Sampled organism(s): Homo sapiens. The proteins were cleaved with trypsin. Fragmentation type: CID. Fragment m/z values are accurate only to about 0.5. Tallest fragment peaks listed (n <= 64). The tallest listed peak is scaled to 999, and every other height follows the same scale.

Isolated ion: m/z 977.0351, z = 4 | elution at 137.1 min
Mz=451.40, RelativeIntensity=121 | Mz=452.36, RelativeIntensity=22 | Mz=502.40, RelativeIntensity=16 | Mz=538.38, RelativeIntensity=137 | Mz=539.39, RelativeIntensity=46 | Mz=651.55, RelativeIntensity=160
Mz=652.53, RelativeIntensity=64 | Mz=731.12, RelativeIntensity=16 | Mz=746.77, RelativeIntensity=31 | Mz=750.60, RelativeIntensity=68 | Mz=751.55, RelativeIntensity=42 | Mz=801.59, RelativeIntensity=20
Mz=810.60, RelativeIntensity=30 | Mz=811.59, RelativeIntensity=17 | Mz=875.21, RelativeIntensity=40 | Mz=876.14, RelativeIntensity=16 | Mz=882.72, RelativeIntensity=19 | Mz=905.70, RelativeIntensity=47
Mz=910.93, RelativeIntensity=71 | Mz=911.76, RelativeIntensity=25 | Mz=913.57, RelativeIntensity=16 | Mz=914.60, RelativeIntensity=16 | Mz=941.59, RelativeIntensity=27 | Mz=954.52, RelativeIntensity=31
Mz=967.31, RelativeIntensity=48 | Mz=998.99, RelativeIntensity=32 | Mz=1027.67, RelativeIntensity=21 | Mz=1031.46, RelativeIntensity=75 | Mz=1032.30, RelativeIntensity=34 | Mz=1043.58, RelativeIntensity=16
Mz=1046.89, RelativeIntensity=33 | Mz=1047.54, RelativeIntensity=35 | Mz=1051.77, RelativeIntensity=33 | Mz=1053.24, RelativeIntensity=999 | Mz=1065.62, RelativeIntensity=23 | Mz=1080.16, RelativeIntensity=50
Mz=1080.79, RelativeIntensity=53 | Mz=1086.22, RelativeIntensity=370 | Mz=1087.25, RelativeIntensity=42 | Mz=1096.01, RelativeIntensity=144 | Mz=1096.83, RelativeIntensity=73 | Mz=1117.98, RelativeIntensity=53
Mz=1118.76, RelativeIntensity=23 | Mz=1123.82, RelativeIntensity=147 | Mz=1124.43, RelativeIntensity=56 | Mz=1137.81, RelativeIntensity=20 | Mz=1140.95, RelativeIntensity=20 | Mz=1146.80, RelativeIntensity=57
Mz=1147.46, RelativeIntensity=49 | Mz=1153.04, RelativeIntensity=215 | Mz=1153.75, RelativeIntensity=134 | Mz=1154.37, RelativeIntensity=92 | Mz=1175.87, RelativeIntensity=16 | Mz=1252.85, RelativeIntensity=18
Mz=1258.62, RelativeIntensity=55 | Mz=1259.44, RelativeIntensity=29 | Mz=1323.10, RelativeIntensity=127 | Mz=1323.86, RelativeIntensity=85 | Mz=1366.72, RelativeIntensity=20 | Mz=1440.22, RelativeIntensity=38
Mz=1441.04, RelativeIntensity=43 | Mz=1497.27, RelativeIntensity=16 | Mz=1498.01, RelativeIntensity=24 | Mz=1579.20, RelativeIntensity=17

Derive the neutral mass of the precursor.
3904.111 Da. Working: subtract the proton mass 1.00728 from the m/z, then multiply by 4.

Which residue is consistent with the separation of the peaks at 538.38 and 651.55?
Taking the difference yields 113.17, in agreement with leucine or isoleucine (L/I), residue mass 113.08.

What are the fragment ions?
m/z 451.40: y_1 +K(tmtpro)
m/z 538.38: y_2 +S
m/z 651.55: y_3 +L
m/z 750.60: y_4 +V
m/z 1027.67: y_6 +NY
m/z 905.70: b_5
m/z 810.60: b_9²⁺
m/z 875.21: b_10²⁺ +E
m/z 967.31: b_12²⁺ +AL
m/z 1096.01: b_14²⁺ +QE
m/z 1153.04: b_15²⁺ +D
m/z 1323.10: b_18²⁺ +PLE
m/z 452.36: y_1 M+1
m/z 539.39: y_2 M+1
m/z 652.53: y_3 M+1
m/z 751.55: y_4 M+1

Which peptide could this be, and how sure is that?
(tmtpro)-ETLQEGPK(tmtpro)QEALQEDPLESFNYVLSK(tmtpro) (confident, 99%)